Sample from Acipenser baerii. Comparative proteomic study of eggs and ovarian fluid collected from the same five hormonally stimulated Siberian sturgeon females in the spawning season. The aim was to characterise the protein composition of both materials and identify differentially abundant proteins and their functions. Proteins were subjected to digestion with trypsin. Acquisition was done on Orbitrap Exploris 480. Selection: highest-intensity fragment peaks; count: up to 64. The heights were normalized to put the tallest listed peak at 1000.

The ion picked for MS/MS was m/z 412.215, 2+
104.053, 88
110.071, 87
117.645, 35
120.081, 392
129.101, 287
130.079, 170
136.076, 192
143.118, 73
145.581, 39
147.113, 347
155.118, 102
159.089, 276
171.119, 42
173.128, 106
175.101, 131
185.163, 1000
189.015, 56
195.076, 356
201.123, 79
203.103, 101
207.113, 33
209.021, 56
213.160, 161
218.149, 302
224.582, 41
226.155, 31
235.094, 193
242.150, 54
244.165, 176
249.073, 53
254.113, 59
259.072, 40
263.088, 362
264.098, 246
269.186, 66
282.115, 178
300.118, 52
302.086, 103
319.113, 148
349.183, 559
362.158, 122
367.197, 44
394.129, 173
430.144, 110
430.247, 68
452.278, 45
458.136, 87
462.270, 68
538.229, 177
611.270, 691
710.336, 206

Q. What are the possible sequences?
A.
1. LVC[Methylthio]IMAK: 99%

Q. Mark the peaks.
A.
y1	147.113
y2	218.149
y4	462.270
y5	611.270
y6	710.336
b2	213.160
b3	362.158
y1-18	129.101
y2-17	201.123
a2	185.163
int C[Methylthio]IM	394.129
Imm-M	104.053

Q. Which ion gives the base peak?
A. The signal at m/z 185.163 corresponds to a2, namely the first 2 residues (LV), charge 1+, minus CO.

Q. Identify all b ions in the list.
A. b2 and b3.

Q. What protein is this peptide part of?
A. enoyl-CoA hydratase (EOD39_0706, A0A444UNZ0, Acipenser ruthenus), residues 236 to 242; the same sequence is also encoded elsewhere (other genes: 2).

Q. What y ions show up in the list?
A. y1, y2, y4, y5 and y6.